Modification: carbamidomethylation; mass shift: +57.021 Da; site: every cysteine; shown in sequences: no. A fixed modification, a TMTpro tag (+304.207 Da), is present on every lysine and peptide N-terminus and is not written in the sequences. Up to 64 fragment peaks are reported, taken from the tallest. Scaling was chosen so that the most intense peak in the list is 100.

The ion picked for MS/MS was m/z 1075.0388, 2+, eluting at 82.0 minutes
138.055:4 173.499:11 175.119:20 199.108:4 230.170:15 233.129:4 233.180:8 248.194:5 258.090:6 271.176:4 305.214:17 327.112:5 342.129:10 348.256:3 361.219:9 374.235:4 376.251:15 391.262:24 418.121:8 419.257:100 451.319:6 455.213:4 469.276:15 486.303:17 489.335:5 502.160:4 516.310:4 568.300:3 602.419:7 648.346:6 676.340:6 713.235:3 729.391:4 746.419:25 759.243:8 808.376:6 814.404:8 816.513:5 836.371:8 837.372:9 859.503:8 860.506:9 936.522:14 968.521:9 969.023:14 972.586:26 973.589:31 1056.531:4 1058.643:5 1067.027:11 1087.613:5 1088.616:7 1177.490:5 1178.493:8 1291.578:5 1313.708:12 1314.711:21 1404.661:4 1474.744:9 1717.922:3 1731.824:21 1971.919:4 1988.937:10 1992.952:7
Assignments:
y1+ +R 175.12
y4+ +PTI 486.30
y6+ +PY 746.42
y7+ +L 859.50
y8+ +I 972.59
y9+ +D 1087.61
y11+ +PE 1313.71
b1+ +N 419.26
b2+ +P 516.31
b3+ +C 676.34
b4+ +C 836.37
b7+ +PED 1177.49
y2-NH3+ 271.18
y4-NH3+ 469.28
y6-NH3+ 729.39
y13-H2O++ 808.38
a1+ 391.26
a3+ 648.35
internal PT 199.11
internal PC 258.09
internal PED 342.13
internal PCC 418.12
internal PEDI 455.21
internal CPED 502.16
internal PEDIL 568.30
internal PCCPED 759.24
intact tag 305.21
y7+ isotope 860.51
y8+ isotope 973.59
Top hit: NPCCPEDILPYPTIR, 0.99
PTMs: only the fixed ones
Monoisotopic mass: 2148.0668 Da
Cleavages seen: 10 of 14
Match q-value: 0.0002
Measured neutral mass: 2148.063 Da
Order taken from the database: P5-E6, P10-Y11, P12-I14

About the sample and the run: The material is from Rattus norvegicus. enzyme=trypsin. MS instrument: Orbitrap Fusion | fragmentation: HCD.